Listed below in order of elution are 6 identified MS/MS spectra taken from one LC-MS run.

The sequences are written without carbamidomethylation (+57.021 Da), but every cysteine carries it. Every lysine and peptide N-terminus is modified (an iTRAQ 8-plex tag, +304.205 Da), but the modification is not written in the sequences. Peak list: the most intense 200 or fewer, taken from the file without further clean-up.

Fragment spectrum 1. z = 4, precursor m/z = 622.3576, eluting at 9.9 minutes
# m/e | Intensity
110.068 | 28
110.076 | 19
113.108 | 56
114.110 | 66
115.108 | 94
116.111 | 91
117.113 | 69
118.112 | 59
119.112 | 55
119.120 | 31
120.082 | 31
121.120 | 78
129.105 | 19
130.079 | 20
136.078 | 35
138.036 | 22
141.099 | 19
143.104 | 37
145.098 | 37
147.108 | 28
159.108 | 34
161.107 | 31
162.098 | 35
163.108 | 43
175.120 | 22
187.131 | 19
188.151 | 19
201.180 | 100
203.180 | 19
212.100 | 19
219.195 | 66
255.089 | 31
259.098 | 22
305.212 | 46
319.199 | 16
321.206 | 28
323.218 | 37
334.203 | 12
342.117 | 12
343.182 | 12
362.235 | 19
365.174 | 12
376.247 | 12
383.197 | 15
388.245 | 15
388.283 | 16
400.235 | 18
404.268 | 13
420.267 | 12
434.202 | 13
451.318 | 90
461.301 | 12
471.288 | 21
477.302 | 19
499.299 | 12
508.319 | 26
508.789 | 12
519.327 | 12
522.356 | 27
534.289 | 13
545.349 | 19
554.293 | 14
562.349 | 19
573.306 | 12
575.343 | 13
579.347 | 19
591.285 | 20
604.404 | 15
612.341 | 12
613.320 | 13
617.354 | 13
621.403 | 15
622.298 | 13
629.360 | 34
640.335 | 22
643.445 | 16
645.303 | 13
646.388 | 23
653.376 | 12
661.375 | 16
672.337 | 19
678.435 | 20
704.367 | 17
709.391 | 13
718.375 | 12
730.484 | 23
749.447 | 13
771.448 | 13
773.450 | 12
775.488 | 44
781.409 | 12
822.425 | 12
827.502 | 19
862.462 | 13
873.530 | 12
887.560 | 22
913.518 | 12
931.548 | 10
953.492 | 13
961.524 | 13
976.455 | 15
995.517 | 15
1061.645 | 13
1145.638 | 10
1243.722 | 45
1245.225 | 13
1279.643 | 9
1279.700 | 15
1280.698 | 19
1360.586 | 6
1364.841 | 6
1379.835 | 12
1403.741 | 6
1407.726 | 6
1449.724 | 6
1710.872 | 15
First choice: RGQINSFGDKPGGLK (0.90)
Modifications: only the fixed ones
Intensity explained: 35%
Identified fragments: reporter ion (115.108) | reporter ion (116.111) | y1 (451.318) | reporter ion (121.120) | reporter ion (117.113) | reporter ion (114.110) | reporter ion (118.112) | reporter ion (113.108) | reporter ion (119.112) | cleaved tag (305.212) | p^2 (1243.722) | y5 (775.488) | b3-NH3 (629.360) | reporter ion (119.120) | b3 (646.388) | b9^2 (640.335) | y4 (678.435) | y5^2 (388.245) | y6^2 (604.404) | b5 (873.530) | y8 (1379.835) | b9 (1279.643)

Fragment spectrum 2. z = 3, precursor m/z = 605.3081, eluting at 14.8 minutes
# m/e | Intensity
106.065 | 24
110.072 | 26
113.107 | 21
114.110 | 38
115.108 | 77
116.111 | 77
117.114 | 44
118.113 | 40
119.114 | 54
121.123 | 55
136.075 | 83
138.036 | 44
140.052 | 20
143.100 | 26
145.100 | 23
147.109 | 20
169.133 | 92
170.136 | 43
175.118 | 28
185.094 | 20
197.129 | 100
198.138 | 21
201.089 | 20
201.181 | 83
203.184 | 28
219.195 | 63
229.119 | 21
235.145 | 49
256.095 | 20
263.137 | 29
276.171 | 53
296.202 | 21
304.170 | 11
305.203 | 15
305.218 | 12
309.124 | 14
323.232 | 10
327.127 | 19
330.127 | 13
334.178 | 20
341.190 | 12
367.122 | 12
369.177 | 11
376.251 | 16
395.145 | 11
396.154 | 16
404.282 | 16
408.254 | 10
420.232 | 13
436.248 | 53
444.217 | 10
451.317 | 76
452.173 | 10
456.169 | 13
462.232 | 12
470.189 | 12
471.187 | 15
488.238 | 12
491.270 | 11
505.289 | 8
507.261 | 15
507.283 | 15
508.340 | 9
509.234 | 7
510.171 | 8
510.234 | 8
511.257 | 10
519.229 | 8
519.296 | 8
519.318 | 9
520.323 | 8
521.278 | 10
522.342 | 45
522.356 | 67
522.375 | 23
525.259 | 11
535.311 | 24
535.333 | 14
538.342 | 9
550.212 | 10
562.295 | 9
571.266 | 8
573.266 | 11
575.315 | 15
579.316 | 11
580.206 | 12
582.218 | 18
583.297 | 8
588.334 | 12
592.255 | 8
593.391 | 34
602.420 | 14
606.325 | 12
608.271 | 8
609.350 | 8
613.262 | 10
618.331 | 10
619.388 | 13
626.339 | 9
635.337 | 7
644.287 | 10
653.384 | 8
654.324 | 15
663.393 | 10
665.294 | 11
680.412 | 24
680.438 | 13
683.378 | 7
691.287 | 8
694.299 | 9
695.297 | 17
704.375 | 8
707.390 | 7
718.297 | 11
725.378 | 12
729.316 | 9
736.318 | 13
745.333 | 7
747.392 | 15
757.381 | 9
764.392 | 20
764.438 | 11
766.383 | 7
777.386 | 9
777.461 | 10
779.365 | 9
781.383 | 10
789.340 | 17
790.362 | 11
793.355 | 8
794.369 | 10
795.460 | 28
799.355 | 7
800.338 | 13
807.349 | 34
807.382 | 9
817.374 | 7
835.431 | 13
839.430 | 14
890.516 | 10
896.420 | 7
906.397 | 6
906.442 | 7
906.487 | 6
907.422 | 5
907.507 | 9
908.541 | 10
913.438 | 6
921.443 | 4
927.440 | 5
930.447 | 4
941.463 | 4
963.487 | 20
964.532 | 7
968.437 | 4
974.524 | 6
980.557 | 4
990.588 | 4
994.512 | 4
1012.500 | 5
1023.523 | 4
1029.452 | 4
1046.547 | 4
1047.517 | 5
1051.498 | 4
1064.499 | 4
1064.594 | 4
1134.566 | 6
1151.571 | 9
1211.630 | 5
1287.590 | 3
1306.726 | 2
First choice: MVQSTGAANAQYLR (0.90)
Modifications: only the fixed ones
Intensity explained: 21%
Identified fragments: Imm-Y (136.075) | reporter ion (116.111) | reporter ion (115.108) | reporter ion (119.114) | b1 (436.248) | reporter ion (117.114) | reporter ion (118.113) | reporter ion (114.110) | y1 (175.118) | b2 (535.311) | reporter ion (113.107) | y6 (764.392) | y9 (963.487) | y7 (835.431) | y4 (579.316) | a1 (408.254) | y4-NH3 (562.295) | y11 (1151.571) | y10-NH3 (1047.517)

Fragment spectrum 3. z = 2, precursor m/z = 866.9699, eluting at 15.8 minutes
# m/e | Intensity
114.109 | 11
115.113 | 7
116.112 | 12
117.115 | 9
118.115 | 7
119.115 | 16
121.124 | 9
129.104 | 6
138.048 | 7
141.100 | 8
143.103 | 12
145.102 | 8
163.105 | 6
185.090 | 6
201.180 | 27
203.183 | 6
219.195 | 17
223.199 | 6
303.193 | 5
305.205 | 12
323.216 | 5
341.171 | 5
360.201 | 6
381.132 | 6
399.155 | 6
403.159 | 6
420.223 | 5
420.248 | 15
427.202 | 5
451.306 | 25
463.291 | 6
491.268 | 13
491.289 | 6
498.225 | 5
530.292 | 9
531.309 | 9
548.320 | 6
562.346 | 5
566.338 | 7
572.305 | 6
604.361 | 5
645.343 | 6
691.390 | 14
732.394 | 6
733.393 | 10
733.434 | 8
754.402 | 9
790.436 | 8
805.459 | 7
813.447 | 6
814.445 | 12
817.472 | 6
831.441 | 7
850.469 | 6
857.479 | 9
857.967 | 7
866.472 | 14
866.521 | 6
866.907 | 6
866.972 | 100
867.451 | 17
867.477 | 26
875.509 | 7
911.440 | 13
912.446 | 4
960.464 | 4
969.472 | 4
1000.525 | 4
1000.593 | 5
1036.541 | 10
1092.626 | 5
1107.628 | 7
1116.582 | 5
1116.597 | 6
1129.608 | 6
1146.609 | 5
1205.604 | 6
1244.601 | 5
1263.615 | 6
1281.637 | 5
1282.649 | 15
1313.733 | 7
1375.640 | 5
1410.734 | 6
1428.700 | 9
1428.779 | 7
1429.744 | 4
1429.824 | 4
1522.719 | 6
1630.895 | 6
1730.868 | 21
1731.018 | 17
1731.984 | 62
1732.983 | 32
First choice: DAIEGTYIDK (0.90)
Modifications: only the fixed ones
Intensity explained: 18%
Protein's organism: Arachis hypogaea
Identified fragments: reporter ion (119.115) | b9 (1282.649) | b1 (420.248) | b2 (491.268) | reporter ion (116.112) | reporter ion (114.109) | b4 (733.393) | b7-H2O (1036.541) | reporter ion (117.115) | b5 (790.436) | reporter ion (115.113) | reporter ion (118.115) | y2 (566.338) | y9 (1313.733) | p-H2O^2 (857.967) | y7 (1129.608) | a2 (463.291) | b3 (604.361)

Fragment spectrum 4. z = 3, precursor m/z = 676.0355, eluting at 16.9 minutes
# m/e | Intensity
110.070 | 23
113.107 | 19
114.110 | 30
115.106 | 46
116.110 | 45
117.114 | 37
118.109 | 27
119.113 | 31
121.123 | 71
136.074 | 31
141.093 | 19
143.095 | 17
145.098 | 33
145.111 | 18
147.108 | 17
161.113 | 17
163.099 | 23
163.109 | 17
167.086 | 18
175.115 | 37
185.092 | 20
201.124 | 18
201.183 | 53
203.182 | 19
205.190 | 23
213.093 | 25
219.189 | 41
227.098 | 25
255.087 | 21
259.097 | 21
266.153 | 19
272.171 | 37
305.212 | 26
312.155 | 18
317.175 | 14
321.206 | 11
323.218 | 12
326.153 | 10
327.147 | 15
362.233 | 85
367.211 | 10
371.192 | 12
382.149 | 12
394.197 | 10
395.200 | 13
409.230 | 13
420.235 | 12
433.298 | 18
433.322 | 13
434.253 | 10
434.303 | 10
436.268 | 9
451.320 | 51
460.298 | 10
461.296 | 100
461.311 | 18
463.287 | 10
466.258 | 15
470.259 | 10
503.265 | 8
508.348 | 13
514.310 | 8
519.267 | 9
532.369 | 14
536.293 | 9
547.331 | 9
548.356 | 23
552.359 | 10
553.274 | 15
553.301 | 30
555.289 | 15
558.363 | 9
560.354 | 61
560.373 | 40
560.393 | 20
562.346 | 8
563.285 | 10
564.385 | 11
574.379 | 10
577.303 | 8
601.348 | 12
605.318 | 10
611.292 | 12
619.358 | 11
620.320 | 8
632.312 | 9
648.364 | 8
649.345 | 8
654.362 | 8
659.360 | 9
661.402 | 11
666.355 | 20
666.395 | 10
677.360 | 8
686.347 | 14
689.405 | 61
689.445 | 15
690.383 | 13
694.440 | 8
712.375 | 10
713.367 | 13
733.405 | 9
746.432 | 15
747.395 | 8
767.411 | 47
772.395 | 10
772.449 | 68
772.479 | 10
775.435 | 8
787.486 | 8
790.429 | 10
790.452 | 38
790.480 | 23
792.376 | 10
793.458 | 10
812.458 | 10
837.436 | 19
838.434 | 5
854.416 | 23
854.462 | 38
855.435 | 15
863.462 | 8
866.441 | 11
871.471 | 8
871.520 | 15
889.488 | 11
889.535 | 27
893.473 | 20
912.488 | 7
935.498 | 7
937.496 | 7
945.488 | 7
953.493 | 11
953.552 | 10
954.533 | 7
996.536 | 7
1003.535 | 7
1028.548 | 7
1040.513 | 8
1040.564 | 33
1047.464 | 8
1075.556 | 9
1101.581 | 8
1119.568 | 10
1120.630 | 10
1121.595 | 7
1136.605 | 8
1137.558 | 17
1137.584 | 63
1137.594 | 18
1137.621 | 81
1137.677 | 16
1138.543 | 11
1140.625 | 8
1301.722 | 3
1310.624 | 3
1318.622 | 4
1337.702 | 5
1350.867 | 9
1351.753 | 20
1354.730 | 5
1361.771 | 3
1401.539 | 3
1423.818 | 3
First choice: GVVETVPSVSTLSGHPR (0.99)
Modifications: only the fixed ones
Intensity explained: 39%
Identified fragments: b2 (461.296) | b1 (362.233) | reporter ion (121.123) | b5-H2O (772.449) | b4 (689.405) | y7 (767.411) | reporter ion (115.106) | reporter ion (116.110) | b3 (560.373) | b5 (790.452) | y8 (854.462) | y2 (272.171) | reporter ion (117.114) | y10 (1040.564) | reporter ion (119.113) | reporter ion (114.110) | b6 (889.535) | reporter ion (118.109) | cleaved tag (305.212) | Imm-H (110.070) | y6 (666.355) | y8-NH3 (837.436) | reporter ion (113.107) | a2 (433.298) | y11 (1137.594) | b6-H2O (871.520) | y5 (553.274) | y4 (466.258) | a3 (532.369) | y3 (409.230) | LSGH internal (395.200) | PSVS internal (371.192) | y11-H2O (1119.568) | a2 M+1 (434.303) | y6-H2O (648.364) | y6-NH3 (649.345) | y9-H2O (935.498) | y13 (1337.702) | y8-NH3 M+1 (838.434)

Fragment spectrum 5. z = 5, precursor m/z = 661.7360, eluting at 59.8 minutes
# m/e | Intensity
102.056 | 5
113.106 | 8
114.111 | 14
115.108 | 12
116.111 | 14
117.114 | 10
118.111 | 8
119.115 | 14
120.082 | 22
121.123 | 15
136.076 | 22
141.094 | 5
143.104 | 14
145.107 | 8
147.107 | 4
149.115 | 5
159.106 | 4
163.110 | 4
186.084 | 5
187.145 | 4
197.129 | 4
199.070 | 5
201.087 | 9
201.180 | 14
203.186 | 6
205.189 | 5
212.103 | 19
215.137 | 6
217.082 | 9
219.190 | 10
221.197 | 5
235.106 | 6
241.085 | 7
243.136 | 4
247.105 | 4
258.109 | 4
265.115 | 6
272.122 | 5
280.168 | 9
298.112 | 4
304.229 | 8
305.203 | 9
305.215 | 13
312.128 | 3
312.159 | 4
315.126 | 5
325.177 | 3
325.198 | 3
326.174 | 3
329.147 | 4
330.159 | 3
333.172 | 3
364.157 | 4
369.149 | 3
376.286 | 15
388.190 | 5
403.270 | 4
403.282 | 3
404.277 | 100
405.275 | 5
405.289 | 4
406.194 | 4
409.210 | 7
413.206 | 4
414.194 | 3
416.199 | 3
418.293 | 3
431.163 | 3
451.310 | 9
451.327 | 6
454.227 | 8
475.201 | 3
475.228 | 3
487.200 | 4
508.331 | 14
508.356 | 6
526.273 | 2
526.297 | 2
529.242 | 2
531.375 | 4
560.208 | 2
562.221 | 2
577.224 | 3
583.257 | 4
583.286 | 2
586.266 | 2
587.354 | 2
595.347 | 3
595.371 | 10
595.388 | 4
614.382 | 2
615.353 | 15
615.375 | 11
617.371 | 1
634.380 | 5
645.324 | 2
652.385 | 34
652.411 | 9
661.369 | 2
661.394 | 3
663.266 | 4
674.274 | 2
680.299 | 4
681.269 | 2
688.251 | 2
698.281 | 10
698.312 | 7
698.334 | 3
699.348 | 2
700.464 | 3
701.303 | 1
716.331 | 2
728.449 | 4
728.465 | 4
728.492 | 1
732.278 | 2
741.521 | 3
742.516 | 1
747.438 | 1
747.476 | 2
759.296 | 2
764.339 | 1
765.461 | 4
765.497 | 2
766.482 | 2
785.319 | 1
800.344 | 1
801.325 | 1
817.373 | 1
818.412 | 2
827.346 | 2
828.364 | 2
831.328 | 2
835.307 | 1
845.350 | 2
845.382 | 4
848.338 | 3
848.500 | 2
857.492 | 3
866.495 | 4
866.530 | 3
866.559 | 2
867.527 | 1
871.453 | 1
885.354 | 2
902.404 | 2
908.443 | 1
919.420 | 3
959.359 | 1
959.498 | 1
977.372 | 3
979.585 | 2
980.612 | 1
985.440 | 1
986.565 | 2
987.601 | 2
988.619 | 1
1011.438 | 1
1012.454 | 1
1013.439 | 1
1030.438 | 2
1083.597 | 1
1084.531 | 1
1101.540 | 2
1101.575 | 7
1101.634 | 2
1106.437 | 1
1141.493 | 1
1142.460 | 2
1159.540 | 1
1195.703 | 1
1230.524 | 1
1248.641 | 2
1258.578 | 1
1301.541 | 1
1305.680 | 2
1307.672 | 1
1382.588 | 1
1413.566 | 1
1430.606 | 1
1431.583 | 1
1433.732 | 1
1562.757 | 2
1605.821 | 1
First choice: VPNLEEDFGQEAAEYLSELTLGSGK (0.90)
Modifications: only the fixed ones
Intensity explained: 39%
Identified fragments: b1 (404.277) | y4 (652.385) | Imm-Y (136.076) | a1 (376.286) | reporter ion (119.115) | y2 (508.331) | reporter ion (116.111) | reporter ion (114.111) | reporter ion (115.108) | b3 (615.375) | reporter ion (117.114) | y3 (595.371) | y1 (451.310) | reporter ion (113.106) | PNLE internal (454.227) | reporter ion (118.111) | b7 (1101.575) | y4-H2O (634.380) | EAA internal (272.122) | GQE internal (315.126) | y5 (765.461) | b4 (728.465) | EYL internal (406.194) | LEED internal (487.200) | a4 (700.464) | b5 (857.492) | y6 (866.530) | y7 (979.585) | b11 (1562.757) | y5-H2O (747.476) | b9 (1305.680) | y6-H2O (848.500) | b8 (1248.641) | b7-NH3 (1084.531) | b10 (1433.732) | y6 M+1 (867.527)

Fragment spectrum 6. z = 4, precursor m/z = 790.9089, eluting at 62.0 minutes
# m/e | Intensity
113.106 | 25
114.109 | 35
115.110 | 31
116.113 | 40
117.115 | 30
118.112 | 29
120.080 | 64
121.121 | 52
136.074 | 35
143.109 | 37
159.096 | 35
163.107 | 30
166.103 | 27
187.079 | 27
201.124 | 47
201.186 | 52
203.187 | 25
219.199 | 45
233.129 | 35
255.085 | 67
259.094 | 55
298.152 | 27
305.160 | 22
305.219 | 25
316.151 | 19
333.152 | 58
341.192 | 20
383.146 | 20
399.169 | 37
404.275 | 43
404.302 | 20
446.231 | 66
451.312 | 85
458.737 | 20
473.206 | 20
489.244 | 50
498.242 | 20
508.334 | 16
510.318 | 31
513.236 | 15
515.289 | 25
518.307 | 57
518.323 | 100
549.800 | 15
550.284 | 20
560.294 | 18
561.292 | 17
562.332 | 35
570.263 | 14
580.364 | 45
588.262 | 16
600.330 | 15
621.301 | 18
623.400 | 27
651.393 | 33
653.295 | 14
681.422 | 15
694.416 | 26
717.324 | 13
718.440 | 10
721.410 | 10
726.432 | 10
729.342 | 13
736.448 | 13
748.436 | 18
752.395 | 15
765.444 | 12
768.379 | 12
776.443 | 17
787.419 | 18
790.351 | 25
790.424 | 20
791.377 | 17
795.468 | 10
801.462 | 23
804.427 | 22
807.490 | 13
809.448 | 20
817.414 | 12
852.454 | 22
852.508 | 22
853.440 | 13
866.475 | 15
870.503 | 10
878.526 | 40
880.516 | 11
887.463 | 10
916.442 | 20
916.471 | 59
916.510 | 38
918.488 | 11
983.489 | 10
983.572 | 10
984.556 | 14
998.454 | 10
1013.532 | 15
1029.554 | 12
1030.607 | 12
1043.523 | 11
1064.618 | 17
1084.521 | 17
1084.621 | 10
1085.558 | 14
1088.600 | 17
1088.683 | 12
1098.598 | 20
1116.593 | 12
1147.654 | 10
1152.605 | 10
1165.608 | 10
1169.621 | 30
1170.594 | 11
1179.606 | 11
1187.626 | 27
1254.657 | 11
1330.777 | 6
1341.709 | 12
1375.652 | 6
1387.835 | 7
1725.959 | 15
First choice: VNPWDISAVADALYSAVTMSNAEK (0.99)
Modifications: only the fixed ones
Intensity explained: 30%
Identified fragments: b2 (518.323) | y1 (451.312) | b5 (916.471) | reporter ion (121.121) | y2 (580.364) | b1 (404.275) | reporter ion (116.113) | reporter ion (114.109) | Imm-Y (136.074) | y3 (651.393) | reporter ion (115.110) | b8-H2O (1169.621) | reporter ion (117.115) | reporter ion (118.112) | b8 (1187.626) | reporter ion (113.106) | b4 (801.462) | y5 (852.454) | b7-H2O (1098.598) | a7 (1088.600) | b6 (1029.554) | y10 (1341.709) | y4 (765.444) | b7 (1116.593) | b8-NH3 (1170.594) | y9 (1254.657) | y6 (983.489) | y8-H2O (1165.608)

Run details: The sample originates from Arachis hypogaea. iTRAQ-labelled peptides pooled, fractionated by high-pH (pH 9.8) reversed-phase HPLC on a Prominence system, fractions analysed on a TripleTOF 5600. Experimental condition: run type: fraction series; material: shell; extract: high-pH reversed-phase peptide fraction; itraq channels: mixed treatment conditions. Proteins were subjected to digestion with trypsin. The peptides were measured on TripleTOF 5600.